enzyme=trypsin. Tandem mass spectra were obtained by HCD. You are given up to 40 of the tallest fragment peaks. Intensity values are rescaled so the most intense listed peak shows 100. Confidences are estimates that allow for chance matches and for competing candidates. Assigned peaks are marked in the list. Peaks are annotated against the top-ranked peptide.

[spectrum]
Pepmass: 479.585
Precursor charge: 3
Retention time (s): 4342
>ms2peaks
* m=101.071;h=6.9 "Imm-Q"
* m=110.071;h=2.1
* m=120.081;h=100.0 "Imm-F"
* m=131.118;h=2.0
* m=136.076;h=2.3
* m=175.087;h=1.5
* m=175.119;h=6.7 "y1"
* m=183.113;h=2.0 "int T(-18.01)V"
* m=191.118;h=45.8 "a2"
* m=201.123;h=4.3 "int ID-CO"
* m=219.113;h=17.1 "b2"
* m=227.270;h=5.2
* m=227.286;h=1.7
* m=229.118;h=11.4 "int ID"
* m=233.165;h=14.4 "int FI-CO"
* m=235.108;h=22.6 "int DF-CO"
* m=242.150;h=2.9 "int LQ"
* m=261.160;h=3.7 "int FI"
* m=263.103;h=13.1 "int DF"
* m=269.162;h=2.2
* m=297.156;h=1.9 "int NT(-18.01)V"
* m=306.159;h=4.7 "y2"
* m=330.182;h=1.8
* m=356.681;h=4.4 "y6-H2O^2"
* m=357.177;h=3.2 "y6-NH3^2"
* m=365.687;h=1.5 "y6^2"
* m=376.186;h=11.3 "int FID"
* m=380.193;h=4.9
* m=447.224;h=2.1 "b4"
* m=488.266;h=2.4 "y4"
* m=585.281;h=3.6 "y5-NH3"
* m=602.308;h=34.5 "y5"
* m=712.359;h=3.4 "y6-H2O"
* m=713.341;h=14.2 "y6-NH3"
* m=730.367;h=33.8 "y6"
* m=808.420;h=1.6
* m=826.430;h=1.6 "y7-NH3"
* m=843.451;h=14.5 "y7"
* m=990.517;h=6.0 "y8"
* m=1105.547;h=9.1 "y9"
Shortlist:
* AFIDFLQNT(-18.01)VMR: fairly high, 85%
* anything else: very low, 15%
Modified residues: dehydration on T9
Calculated mass: 1435.7282 Da
Share of listed intensity explained: 94%
Bonds covered: 9 of 11
Order taken from the database: A1-F2, T9-V10